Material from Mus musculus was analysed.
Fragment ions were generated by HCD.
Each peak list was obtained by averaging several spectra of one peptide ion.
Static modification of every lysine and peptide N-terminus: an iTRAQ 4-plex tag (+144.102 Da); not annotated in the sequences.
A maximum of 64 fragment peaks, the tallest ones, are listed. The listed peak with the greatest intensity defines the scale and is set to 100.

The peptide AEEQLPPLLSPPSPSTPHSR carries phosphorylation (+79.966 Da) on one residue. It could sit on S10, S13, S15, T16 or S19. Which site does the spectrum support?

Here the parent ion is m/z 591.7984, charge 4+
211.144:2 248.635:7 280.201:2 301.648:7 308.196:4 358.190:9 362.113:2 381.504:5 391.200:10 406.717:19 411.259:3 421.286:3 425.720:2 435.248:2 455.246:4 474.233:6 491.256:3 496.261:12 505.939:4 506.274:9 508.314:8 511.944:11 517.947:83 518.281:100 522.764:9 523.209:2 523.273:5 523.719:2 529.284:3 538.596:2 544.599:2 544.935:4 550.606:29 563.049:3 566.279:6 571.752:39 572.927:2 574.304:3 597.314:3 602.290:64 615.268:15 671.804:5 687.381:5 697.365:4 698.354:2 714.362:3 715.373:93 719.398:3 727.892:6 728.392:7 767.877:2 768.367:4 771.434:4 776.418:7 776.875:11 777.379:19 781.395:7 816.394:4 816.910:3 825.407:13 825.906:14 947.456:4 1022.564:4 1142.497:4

The residue carrying it is S13: AEEQLPPLLSPPS[Phospho]PSTPHSR. The ion evidence from y7++ at 391.200 and y7 at 781.395 matches a modified S13 and not a modification on S15. The ion evidence from y10+++ at 381.504, y10++ at 571.752 and y10 at 1142.497 matches a modified S13 and not a modification on S10. Checked against y7++ at 391.200, y5 at 597.314 and y7 at 781.395: S13 fits, no fit for T16.

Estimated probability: 0.99
Matched peaks: 211.144 = internal-LP, 248.635 = y4++, 308.196 = internal-LPP, 362.113 = internal-PPS[Phospho], 381.504 = y10+++, 391.200 = y7++, 411.259 = internal-PLLS, 421.286 = internal-LPPL, 474.233 = b3, 496.261 = y4, 508.314 = internal-PPLLS, 522.764 = y10-H3PO4++, 523.273 = y10-H3PO4++ isotope, 550.606 = y15+++, 566.279 = y11-H3PO4++, 571.752 = y10++, 597.314 = y5, 602.290 = b4, 615.268 = y11++, 671.804 = y12++, 687.381 = a5, 697.365 = b5-H2O, 715.373 = b5, 727.892 = y14-H3PO4++, 728.392 = y14-H3PO4++ isotope, 767.877 = y14-H2O++, 768.367 = y14-NH3++, 776.418 = y15-H3PO4++, 776.875 = y14++, 777.379 = y14++ isotope, 781.395 = y7, 816.394 = y15-H2O++, 816.910 = y15-H2O++ isotope, 825.407 = y15++, 825.906 = y15++ isotope, 1022.564 = b8, 1142.497 = y10